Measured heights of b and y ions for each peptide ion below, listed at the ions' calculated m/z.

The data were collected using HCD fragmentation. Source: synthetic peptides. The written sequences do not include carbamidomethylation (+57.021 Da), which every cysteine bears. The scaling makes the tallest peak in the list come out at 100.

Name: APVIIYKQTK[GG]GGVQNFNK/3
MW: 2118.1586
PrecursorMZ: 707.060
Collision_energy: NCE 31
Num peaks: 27
147.1128 7 y1+
169.0972 62 b2+
261.1557 16 y2+
268.1656 53 b3+
381.2496 32 b4+
408.2242 9 y3+
494.3337 10 b5+
522.2671 12 y4+
553.2911 5 y9++
603.8149 3 y10++
628.8717 2 b10++
650.3256 15 y5+
657.3970 4 b6+
731.8917 33 y12++
749.3940 6 y6+
806.4155 10 y7+
813.4233 75 y13++
863.4370 47 y8+
869.9654 90 y14++
926.5074 100 y15++
976.0416 50 y16++
1014.5983 4 b9+
1024.5680 4 y17++
1105.5748 10 y9+
1206.6226 12 y10+
1334.6812 10 y11+
1462.7761 3 y12+

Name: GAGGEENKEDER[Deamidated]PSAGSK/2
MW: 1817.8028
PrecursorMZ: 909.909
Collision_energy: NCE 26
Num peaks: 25
147.1128 2 y1+
234.1448 5 y2+
291.1663 15 y3+
362.2034 9 y4+
372.1514 2 b5+
449.2354 2 y5+
501.1940 9 b6+
546.2882 100 y6+
615.2369 2 b7+
703.3734 16 y7+
724.3366 6 y13++
743.3318 13 b8+
817.3687 5 y15++
832.4159 20 y8+
836.8559 3 b17++
845.8794 25 y16++
872.3745 12 b9+
947.4429 10 y9+
987.4014 36 b10+
1076.4855 13 y10+
1116.4440 17 b11+
1204.5804 3 y11+
1273.5292 29 b12+
1318.6233 7 y12+
1528.6510 7 b15+

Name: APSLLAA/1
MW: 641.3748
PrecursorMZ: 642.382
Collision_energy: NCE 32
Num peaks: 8
161.0921 7 y2+
169.0972 27 b2+
256.1292 61 b3+
274.1761 7 y3+
369.2133 100 b4+
482.2973 77 b5+
553.3344 28 b6+
571.3450 12 y6+